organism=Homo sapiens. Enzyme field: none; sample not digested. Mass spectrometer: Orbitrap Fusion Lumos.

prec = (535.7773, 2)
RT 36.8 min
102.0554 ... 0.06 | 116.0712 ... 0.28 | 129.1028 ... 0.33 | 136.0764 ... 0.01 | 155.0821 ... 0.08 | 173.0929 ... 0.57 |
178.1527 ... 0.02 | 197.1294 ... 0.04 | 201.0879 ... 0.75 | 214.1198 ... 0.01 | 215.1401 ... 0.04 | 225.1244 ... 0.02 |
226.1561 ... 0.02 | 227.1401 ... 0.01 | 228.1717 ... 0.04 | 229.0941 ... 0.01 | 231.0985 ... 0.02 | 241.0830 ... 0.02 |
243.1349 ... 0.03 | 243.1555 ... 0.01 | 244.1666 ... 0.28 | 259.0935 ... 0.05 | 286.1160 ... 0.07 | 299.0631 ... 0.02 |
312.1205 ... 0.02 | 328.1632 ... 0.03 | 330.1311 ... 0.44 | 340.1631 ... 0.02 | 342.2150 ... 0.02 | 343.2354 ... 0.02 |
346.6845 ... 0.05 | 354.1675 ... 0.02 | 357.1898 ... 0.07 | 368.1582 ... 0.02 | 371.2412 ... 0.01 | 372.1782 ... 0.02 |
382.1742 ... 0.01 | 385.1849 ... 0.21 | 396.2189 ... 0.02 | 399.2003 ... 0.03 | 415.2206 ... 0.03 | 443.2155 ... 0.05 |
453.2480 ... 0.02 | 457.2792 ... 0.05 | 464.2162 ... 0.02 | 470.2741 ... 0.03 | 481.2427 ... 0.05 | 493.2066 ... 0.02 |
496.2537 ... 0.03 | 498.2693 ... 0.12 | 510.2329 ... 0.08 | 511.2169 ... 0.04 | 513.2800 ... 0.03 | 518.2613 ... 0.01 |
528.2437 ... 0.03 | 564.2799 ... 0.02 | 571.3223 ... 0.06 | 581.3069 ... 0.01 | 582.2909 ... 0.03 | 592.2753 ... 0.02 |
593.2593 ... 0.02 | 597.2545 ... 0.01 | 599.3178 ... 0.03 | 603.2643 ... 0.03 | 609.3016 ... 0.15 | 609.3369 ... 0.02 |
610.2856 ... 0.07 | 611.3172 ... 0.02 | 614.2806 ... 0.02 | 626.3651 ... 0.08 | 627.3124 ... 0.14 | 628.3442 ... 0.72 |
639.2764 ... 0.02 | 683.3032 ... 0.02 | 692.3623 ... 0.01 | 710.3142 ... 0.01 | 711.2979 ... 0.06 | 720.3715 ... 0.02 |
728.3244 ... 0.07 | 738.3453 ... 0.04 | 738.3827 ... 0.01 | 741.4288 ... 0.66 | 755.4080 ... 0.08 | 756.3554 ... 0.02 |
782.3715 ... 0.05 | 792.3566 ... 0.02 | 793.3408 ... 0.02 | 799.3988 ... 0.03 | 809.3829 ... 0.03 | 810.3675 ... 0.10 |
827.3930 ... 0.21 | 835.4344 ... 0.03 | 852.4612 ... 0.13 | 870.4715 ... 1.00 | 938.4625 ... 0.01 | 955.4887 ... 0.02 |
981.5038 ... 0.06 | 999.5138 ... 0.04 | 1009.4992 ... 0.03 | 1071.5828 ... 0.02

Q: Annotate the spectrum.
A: y1 +P = 116.0712, y2 +K = 244.1666, y3 +V = 343.2354, y4 +N = 457.2792, y5 +N = 571.3223, y6 +G = 628.3442, y7 +L = 741.4288, y8 +E = 870.4715, y9 +E = 999.5138, b2 +AE = 201.0879, b3 +E = 330.1311, b4 +L = 443.2155, b6 +GN = 614.2806, b7 +N = 728.3244, b8 +V = 827.3930, b9 +K = 955.4887, y2-H2O = 226.1561, y2-NH3 = 227.1401, y6-NH3 = 611.3172, y8-H2O = 852.4612, y9-H2O = 981.5038, b3-H2O = 312.1205, b6-NH3 = 597.2545, b7-H2O = 710.3142, b7-NH3 = 711.2979, b8-H2O = 809.3829, b8-NH3 = 810.3675, b9-NH3 = 938.4625, a2 = 173.0929, a4 = 415.2206, a8 = 799.3988, NV internal = 214.1198, EL-CO internal = 215.1401, EL-H2O internal = 225.1244, VK internal = 228.1717, NN internal = 229.0941, EE-CO internal = 231.0985, EE-H2O internal = 241.0830, EL internal = 243.1349, EE internal = 259.0935, GNN internal = 286.1160, NNV internal = 328.1632, NVK internal = 342.2150, EEL-H2O internal = 354.1675, EEL internal = 372.1782, GNNV internal = 385.1849, LGNN internal = 399.2003, immonium E = 102.0554

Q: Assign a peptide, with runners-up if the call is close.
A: AEELGNNVKP, very high, 99%

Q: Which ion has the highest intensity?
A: For m/z 870.4715, the assignment is y8: the last 8 residues (ELGNNVKP), charge 1+.

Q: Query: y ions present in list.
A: y1, y2, y3, y4, y5, y6, y7, y8 and y9.